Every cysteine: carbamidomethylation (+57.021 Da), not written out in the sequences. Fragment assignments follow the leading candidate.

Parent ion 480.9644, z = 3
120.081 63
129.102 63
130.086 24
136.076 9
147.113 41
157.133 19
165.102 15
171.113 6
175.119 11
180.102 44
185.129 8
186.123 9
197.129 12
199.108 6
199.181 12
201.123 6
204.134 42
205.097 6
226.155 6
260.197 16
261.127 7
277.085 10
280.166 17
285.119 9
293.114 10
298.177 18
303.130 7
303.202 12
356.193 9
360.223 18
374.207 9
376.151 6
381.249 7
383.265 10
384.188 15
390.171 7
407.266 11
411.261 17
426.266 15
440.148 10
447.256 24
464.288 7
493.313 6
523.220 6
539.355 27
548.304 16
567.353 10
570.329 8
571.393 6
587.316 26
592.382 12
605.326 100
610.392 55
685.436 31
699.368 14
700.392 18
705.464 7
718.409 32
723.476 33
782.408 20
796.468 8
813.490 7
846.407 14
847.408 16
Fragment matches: 129.102 [y1-H2O]; 130.086 [y1-NH3]; 147.113 [y1]; 157.133 [a2]; 171.113 [internal-IG]; 185.129 [b2]; 186.123 [y2-H2O]; 197.129 [b4-NH3²⁺]; 199.108 [internal-PT]; 201.123 [internal-TV]; 204.134 [y2]; 226.155 [internal-KP]; 280.166 [internal-PTV-H2O]; 298.177 [internal-PTV]; 303.130 [internal-GTSG]; 303.202 [y3]; 360.223 [y4]; 383.265 [internal-VLIG]; 411.261 [internal-PTVL]; 447.256 [y5]; 493.313 [b5-H2O]; 548.304 [y6]; 587.316 [y7-H2O]; 592.382 [b6-H2O]; 605.326 [y7]; 610.392 [b6]; 700.392 [y8-H2O]; 705.464 [b7-H2O]; 718.409 [y8]; 723.476 [b7]; 813.490 [y9-H2O]
Proposed peptide: AIKPTVLIGTSGVGK
Chance of being right: 99%
Next best: none
Mods: none; Theoretical neutral mass: 1439.8712 Da; Error: +0.1 ppm; Protein's organism: Solanum lycopersicum; Observed mass: 1439.871 Da
Likely interfering peptide: IM[+15.9949]EYFIK [z=2] - 260.197 [y2]; 261.127 [b2]; 390.171 [b3]; 407.266 [y3]; 570.329 [y4]; 699.368 [y5]; 846.407 [y6]

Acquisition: The sample under study is from Solanum lycopersicum. Sample conditions: strain: Micro-Tom; material: stamens from 10 mm floral buds. Protease for the digest: trypsin. These spectra were measured on Q Exactive.